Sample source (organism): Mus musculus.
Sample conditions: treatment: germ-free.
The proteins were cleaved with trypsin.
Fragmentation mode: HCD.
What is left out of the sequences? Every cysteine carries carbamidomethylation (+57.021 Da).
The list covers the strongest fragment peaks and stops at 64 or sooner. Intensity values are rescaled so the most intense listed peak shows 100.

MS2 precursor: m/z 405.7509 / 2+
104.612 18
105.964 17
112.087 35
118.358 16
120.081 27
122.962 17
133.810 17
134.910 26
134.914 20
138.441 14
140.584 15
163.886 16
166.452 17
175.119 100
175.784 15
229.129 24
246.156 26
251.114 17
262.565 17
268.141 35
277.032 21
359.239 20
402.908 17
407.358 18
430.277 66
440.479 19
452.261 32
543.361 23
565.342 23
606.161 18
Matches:
1) [-17.0265]-QRIAIAR | 90%
2) [-17.0265]-QRLAIAR | 5%
The sequence fits with Ile and with Leu.
Modifications: cyclisation to pyroglutamate on the N-terminus
Molecular formula: C35H63N13O9
Error: +0.1 ppm
Explained intensity: 54%
Neutral mass: 809.487 Da
Peak annotations under the best match:
| m/z | ion |
|---|---|
| 112.09 | R-NH3 immonium |
| 175.12 | y1 |
| 229.13 | y2-NH3 |
| 246.16 | y2 |
| 251.11 | b2-NH3 |
| 268.14 | b2 |
| 359.24 | y3 |
| 430.28 | y4 |
| 452.26 | b4 |
| 543.36 | y5 |
| 565.34 | b5 |